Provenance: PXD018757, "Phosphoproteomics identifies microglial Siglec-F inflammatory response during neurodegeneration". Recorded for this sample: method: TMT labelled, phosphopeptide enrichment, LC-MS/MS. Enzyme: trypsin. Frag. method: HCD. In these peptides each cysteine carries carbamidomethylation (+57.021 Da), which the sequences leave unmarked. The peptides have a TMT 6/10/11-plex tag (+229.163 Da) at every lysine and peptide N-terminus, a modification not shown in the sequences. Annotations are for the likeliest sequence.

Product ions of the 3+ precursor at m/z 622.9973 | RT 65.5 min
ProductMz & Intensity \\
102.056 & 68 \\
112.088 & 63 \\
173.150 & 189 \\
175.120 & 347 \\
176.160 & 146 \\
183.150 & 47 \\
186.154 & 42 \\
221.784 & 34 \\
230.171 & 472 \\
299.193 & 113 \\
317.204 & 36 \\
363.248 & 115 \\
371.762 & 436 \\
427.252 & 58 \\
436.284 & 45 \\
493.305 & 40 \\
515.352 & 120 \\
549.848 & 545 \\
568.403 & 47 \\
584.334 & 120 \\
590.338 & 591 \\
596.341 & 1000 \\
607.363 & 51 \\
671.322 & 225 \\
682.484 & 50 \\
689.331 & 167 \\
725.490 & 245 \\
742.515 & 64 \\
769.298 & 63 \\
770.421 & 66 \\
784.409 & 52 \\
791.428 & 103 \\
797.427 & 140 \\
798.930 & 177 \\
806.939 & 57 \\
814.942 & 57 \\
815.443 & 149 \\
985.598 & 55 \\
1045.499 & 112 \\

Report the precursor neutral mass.
The calculation (m/z − 1.00728) × 3 returns 1865.970 Da.

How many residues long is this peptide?
Residues: 11.

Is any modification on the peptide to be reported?
Yes, specifically phosphorylation on S1.

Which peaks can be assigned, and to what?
[(175.120, "y1 +R"), (742.515, "y4 +PIK"), (371.762, "y4++"), (436.284, "y5++ +E"), (985.598, "y6 +N"), (493.305, "y6++"), (549.848, "y7++ +L"), (607.363, "y8++ +D"), (769.298, "b4"), (515.352, "y2-NH3"), (725.490, "y4-NH3"), (363.248, "y4-NH3++"), (427.252, "b2-H3PO4"), (671.322, "b4-H3PO4"), (784.409, "b5-H3PO4"), (590.338, "prec-H3PO4+++"), (568.403, "int(PIK)"), (102.056, "immonium E"), (112.088, "immonium R-NH3"), (230.171, "whole tag")]

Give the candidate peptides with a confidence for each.
1) S(+79.97)QEDLNEPIKR (99%)

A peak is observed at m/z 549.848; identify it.
The ion at m/z 549.848 is y7++, corresponding to the last 7 residues (LNEPIKR), charge 2+.

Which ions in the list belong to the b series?
b4.

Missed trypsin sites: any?
1, namely after K10.

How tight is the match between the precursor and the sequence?
The calculated m/z comes out at 622.9957, for an error of +2.5 ppm.